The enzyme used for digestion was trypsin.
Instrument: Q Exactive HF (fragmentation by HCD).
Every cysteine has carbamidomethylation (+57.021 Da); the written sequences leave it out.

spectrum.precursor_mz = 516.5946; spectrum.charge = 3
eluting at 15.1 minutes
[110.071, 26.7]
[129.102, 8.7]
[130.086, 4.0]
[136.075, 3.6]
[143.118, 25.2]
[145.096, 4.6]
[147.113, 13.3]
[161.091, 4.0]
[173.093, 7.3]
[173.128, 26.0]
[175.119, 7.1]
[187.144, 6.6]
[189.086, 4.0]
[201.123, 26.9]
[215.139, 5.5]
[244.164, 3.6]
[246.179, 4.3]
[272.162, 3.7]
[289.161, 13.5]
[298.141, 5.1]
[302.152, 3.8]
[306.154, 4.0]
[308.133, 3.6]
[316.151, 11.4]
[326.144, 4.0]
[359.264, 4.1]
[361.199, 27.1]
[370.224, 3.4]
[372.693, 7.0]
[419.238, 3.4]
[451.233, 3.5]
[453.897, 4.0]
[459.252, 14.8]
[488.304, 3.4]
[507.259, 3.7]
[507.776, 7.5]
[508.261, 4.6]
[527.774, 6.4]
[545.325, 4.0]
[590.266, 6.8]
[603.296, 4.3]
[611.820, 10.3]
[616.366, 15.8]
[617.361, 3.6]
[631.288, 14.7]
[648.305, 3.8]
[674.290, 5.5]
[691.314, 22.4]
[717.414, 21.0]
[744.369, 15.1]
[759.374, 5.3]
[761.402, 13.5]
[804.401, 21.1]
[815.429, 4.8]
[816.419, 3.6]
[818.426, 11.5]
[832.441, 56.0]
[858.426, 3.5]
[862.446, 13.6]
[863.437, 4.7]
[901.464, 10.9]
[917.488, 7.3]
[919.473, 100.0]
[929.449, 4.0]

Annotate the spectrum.
- 175.119: y1
- 361.199: y2
- 590.266: y4
- 691.314: y5
- 804.401: y6
- 917.488: y7
- 459.252: y7++
- 527.774: y8++
- 611.820: y10++
- 189.086: b2
- 326.144: b3
- 631.288: b6
- 316.151: b6++
- 744.369: b7
- 372.693: b7++
- 674.290: y5-NH3
- 308.133: b3-H2O
- 161.091: a2
- 603.296: a6
- 306.154: internal HPA
- 419.238: internal PAHL
- 110.071: immonium H

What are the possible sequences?
TSHPAHLLTNDWR, 0.99

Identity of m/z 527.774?
The peak at m/z 527.774 belongs to y8++, i.e. the last 8 residues (HLLTNDWR), charge 2+.

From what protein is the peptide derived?
Putative stereocilin-like (SMAX5B_012300, A0A2U9BCG0), residues 2295 to 2307 (not unique: other genes encoding it, 2).

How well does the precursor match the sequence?
Theoretical m/z = 516.5953, thus error = -1.4 ppm.

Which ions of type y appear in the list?
y1, y2, y4, y5, y6, y7, y8 and y10.